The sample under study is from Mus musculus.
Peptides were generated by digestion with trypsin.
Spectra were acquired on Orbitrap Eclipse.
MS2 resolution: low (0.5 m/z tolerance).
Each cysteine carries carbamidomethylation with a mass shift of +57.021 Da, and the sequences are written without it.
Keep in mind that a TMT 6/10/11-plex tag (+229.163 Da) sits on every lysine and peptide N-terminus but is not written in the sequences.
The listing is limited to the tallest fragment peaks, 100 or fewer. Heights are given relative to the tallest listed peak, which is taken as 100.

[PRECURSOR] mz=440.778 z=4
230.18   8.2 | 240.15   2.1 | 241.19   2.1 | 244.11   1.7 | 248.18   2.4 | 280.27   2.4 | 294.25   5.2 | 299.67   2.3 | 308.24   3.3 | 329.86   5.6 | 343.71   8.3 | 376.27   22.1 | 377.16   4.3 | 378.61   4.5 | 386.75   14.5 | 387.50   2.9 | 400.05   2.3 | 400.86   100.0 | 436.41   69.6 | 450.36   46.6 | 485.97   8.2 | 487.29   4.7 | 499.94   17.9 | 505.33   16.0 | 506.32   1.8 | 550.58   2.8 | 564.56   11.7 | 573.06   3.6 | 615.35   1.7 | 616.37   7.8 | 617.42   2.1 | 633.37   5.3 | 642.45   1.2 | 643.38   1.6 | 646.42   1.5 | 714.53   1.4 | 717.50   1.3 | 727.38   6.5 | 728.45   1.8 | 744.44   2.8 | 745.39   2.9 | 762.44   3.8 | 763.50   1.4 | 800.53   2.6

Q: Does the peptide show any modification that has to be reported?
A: Nope.

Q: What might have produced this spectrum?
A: KVNVVEQEK, firm, 99%

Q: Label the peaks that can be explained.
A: [(294.25, "b_1++"), (343.71, "b_2++"), (376.27, "y_1"), (377.16, "y_1 M+1"), (400.86, "b_3++"), (436.41, "parent-H2O++++"), (450.36, "b_4++"), (487.29, "y_2-H2O"), (499.94, "b_5++"), (505.33, "y_2"), (506.32, "y_2 M+1"), (564.56, "b_6++"), (616.37, "y_3-NH3"), (617.42, "y_3-NH3 M+1"), (633.37, "y_3"), (744.44, "y_4-H2O"), (762.44, "y_4"), (763.50, "y_4 M+1"), (800.53, "b_3")]